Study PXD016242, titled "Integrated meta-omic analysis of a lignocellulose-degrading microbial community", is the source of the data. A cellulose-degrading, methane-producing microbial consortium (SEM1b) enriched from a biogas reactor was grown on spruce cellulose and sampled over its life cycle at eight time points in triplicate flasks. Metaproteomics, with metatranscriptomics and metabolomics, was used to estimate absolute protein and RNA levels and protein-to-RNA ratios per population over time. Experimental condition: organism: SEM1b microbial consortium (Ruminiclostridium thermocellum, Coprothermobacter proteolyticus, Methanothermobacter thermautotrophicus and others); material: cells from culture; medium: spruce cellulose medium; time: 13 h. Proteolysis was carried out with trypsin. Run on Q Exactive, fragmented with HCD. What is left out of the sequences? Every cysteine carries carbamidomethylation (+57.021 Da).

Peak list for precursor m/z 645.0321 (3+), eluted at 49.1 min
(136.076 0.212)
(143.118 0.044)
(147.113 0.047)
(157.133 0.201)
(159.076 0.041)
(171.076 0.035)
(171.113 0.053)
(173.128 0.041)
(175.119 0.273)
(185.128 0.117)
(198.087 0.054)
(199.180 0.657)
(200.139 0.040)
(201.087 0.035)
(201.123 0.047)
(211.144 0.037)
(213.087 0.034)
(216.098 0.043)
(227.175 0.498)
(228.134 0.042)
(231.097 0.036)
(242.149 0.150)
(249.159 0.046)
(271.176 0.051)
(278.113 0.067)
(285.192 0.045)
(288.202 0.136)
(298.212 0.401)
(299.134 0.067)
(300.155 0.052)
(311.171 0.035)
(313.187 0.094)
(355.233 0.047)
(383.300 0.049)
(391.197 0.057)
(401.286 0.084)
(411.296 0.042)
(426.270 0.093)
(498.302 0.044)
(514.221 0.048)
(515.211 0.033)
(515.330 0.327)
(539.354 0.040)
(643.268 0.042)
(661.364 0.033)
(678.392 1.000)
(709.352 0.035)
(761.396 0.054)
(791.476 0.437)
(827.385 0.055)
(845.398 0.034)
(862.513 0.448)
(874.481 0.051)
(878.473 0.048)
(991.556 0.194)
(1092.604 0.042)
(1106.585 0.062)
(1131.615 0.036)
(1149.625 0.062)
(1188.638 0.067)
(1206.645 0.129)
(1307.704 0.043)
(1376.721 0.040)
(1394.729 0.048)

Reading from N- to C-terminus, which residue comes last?
Arginine (R).

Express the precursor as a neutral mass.
A neutral mass of 1932.074 Da follows from (m/z − 1.00728) × 3.

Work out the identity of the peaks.
175.119 is y1 +R; 288.202 is y2 +L; 401.286 is y3 +L; 515.330 is y4 +N; 678.392 is y5 +Y; 791.476 is y6 +I; 862.513 is y7 +A; 991.556 is y8 +E; 1092.604 is y9 +T; 1149.625 is y10 +G; 1206.645 is y11 +G; 1307.704 is y12 +T; 1394.729 is y13 +S; 227.175 is b2 +II; 298.212 is b3 +A; 411.296 is b4 +I; 539.354 is b6 +GA; 271.176 is y2-NH3; 498.302 is y4-NH3; 661.364 is y5-NH3; 1131.615 is y10-H2O; 1188.638 is y11-H2O; 1376.721 is y13-H2O; 199.180 is a2; 383.300 is a4; 143.118 is int. IG-CO; 157.133 is int. IA-CO; 159.076 is int. AS; 171.113 is int. IG; 185.128 is int. IA; 198.087 is int. GAS-H2O; 200.139 is int. NL-CO; 201.087 is int. EA; 213.087 is int. TE-H2O; 216.098 is int. GAS; 228.134 is int. NL; 231.097 is int. TE; 242.149 is int. AIG; 278.113 is int. YN; 313.187 is int. AIGA; 355.233 is int. IAIG; 391.197 is int. IYN; 136.076 is imm. Y

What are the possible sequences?
IIAIGASTGGTEAIYNLLR
Confidence: 99%

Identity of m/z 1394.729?
The m/z 1394.729 peak is y13, meaning the last 13 residues (STGGTEAIYNLLR), charge 1+.

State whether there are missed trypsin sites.
No.